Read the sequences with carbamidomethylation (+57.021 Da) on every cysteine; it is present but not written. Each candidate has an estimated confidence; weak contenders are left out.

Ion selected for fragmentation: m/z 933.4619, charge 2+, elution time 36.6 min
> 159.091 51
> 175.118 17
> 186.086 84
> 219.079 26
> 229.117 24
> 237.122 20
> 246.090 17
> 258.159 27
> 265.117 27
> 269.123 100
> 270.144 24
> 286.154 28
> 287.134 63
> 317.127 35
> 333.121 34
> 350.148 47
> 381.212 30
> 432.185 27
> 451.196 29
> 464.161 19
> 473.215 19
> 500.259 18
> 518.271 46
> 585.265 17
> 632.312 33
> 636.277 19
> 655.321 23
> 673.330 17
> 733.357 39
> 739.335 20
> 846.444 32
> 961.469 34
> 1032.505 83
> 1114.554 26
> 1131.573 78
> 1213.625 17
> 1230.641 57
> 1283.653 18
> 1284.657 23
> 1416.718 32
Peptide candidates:
1. GQTYWVVADITNHSFK | fairly high, 90%
Error: -0.8 ppm
Intensity explained: 78%
Cleavages seen: 12 of 15
Source protein: Exodeoxyribonuclease 7 large subunit (Fjoh_3775, A5FDD2)
Organism: Flavobacterium johnsoniae
Precursor neutral mass: 1864.909 Da
Fragment annotation:
immonium W	159.09
b2	186.09
int(DI)	229.12
int(TY-CO)	237.12
int(WV-CO)	258.16
int(TY)	265.12
b3-H2O	269.12
int(WV)	286.15
b3	287.13
int(YW)	350.15
y3	381.21
b4-H2O	432.19
int(TYW)	451.20
y4-H2O	500.26
y4	518.27
y5	632.31
b5	636.28
y6	733.36
y7	846.44
y8	961.47
y9	1032.51
y10-NH3	1114.55
y10	1131.57
y11-NH3	1213.63
y11	1230.64
y12	1416.72

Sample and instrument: Derived from Flavobacterium johnsoniae UW101. Sample details: strain: UW101; material: soluble fraction; extract: SDS-PAGE gel bands, trypsin digest. Proteins were subjected to digestion with trypsin. Which instrument? Orbitrap Fusion Lumos.